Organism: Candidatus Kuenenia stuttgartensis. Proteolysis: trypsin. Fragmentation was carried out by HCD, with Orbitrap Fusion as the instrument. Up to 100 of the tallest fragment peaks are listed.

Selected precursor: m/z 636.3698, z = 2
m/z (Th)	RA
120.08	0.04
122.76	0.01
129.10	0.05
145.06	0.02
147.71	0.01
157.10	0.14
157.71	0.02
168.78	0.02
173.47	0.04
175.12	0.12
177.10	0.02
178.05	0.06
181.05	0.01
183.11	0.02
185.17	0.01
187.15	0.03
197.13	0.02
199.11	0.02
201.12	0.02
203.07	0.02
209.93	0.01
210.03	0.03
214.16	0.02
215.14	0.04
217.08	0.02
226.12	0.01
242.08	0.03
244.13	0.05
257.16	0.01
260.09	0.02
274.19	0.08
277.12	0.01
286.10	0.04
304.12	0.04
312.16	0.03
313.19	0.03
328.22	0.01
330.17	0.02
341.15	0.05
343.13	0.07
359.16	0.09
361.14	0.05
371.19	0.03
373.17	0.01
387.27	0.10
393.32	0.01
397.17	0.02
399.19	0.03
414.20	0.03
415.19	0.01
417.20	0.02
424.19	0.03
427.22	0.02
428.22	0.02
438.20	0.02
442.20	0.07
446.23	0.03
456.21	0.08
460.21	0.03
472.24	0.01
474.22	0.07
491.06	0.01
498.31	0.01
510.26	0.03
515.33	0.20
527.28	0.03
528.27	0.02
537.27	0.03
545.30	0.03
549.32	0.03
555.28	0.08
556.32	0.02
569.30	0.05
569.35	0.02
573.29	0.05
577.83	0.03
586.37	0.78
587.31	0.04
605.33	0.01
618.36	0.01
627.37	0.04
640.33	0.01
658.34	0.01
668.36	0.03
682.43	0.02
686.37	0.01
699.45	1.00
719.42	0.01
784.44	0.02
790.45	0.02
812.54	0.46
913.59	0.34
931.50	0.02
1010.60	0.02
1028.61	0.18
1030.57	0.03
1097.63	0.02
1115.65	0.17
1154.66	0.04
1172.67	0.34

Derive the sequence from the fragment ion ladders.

The precursor m/z of 636.3698 at charge 2+ translates to a neutral mass of 1270.725 Da.

y ladder as read from the C-terminus, with water plus a proton (19.018) as the base:
y1 175.12: +156.10 = R
y2 274.19: +99.07 = V
y3 387.27: +113.08 = L/I
y4 515.33: +128.06 = Q
y5 586.37: +71.04 = A
y6 699.45: +113.08 = L/I
y7 812.54: +113.09 = L/I
y8 913.59: +101.05 = T
y9 1028.61: +115.02 = D
y10 1115.65: +87.04 = S
y11 1172.67: +57.02 = G
Gap between the last y ion and the whole peptide (MH+): 99.06 = V

b series, read from the N-terminus, beginning at a proton (1.007):
b(n) 157.10: +156.09 = possibly R, or G + V
b(n) 244.13: +87.03 = S
b(n) 359.16: +115.03 = D
b(n) 460.21: +101.05 = T
b(n) 573.29: +113.08 = L/I
b(n) 686.37: +113.08 = L/I
b(n) 1097.63: +411.26 = a gap (residues unknown)
How far from the last b ion to MH+ minus water? 156.09 = R

The match is VGSDTLLAQIVR (calculated mass 1270.725 Da). The mass differences alone cannot distinguish L from I.

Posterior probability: 99%
Labelled peaks:
699.45,y6
586.37,y5
812.54,y7
1172.67,y11
913.59,y8
515.33,y4
1028.61,y9
1115.65,y10
157.10,b2
175.12,y1
387.27,y3
359.16,b4
274.19,y2
555.28,b6-H2O
442.20,b5-H2O
244.13,b3
341.15,b4-H2O
361.14,GSDT internal
129.10,a2
573.29,b6
215.14,TL internal
1154.66,y11-H2O
286.10,SDT-H2O internal
304.12,SDT internal
627.37,p-H2O^2
460.21,b5
545.30,a6
187.15,TL-CO internal
242.08,GSD-H2O internal
549.32,y10-H2O^2
312.16,DTL-H2O internal
313.19,LAQ internal
668.36,b7-H2O
577.83,y11-H2O^2
197.13,TL-H2O internal
260.09,GSD internal
682.43,y6-NH3
217.08,DT internal
417.20,SDTL internal
203.07,SD internal
1097.63,b11
1010.60,y9-H2O
569.35,y5-NH3
330.17,DTL internal
145.06,GS internal
226.12,b3-H2O
498.31,y4-NH3
686.37,b7
257.16,y2-NH3
328.22,TLL internal